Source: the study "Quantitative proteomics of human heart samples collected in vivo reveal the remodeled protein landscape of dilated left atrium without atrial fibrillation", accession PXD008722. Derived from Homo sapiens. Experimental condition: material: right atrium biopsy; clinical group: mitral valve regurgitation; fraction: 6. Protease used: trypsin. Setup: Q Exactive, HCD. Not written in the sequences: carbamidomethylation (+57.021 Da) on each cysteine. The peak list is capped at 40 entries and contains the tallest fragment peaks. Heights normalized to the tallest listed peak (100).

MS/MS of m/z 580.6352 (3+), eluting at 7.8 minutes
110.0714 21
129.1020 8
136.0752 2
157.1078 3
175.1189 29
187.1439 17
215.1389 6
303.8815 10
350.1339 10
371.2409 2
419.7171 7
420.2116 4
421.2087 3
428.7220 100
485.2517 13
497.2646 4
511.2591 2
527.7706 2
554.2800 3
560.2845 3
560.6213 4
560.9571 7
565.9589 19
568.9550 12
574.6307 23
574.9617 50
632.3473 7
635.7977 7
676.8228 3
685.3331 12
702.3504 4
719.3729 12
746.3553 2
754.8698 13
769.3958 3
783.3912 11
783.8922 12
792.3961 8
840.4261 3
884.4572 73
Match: TLRVQGNDHSATRER, probability 99%
PTMs: none; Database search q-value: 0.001; Protein: Inter-alpha-trypsin inhibitor heavy chain H4 (ITIH4, Q14624); Position in protein: 896-910; Order not fixed by the main ion series: T1-L2, Q5-D8, A11-E14
Explained peaks: immonium H = 110.0714, y1-H2O = 157.1078, y1 = 175.1189, a2 = 187.1439, b2 = 215.1389, b3 = 371.2409, y7-H2O^2+ = 419.7171, y7-NH3^2+ = 420.2116, y7^2+ = 428.7220, b9^2+ = 511.2591, p-H2O^3+ = 574.6307, p-NH3^3+ = 574.9617, y5 = 632.3473, y11^2+ = 635.7977, y12-NH3^2+ = 676.8228, y12^2+ = 685.3331, y6-NH3 = 702.3504, y6 = 719.3729, y13-NH3^2+ = 754.8698, b14^2+ = 783.3912, b14^2+ iso1 = 783.8922, b8 = 884.4572